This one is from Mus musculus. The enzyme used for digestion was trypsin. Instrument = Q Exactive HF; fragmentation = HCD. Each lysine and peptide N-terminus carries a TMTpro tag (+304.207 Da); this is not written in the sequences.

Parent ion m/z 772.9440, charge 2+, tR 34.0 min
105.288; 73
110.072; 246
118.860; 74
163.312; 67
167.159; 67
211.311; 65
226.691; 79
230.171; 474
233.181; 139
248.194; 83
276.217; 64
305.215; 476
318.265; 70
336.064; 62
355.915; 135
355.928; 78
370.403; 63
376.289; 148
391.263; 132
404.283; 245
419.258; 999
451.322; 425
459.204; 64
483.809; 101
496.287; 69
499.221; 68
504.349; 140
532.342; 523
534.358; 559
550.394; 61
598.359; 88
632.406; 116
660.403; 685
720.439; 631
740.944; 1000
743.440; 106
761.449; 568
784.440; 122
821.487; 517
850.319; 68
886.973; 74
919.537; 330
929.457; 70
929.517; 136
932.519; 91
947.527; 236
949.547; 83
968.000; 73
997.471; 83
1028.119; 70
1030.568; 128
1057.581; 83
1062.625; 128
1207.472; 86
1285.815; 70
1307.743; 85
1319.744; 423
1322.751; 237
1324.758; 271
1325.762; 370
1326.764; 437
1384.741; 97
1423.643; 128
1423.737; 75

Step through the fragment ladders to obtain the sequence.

The precursor m/z of 772.9440 at charge 2+ translates to a neutral mass of 1543.873 Da.

Here is the y series, read from the C-terminus and starting from water plus a proton (19.018):
y1 451.322: +432.304 = K(+304.21)
y2 598.359: +147.037 = M(+15.99)
y3 784.440: +186.081 = W
From the last y ion to the whole peptide (MH+): 760.44 = a gap, not read here

Beginning at a proton (1.007), read the b ions from the N-terminus:
b1 419.258: +418.251 = N with the terminal +304.21
b2 532.342: +113.084 = L/I
b3 660.403: +128.061 = Q
b4 761.449: +101.046 = T
b5 947.527: +186.078 = W
Delta (MH+ - H2O - last b): 579.34 = a gap consistent with K(+304.21) + M(+15.99)

The matching sequence is NLQTWM[Oxidation]K, which has a calculated mass of 1543.868 Da. The steps do not tell L from I, so the letters chosen there are not shown by the ladders.

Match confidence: secure, 99%
Peaks accounted for: [(305.215, "whole tag"), (391.263, "a1"), (419.258, "b1"), (451.322, "y1"), (504.349, "a2"), (532.342, "b2"), (534.358, "y2-CH4SO"), (598.359, "y2"), (632.406, "a3"), (660.403, "b3"), (720.439, "y3-CH4SO"), (740.944, "precursor-CH4SO++"), (743.440, "b4-H2O"), (761.449, "b4"), (784.440, "y3"), (821.487, "y4-CH4SO"), (919.537, "a5"), (929.517, "b5-H2O"), (947.527, "b5"), (949.547, "y5-CH4SO"), (1030.568, "b6-CH4SO"), (1062.625, "y6-CH4SO")]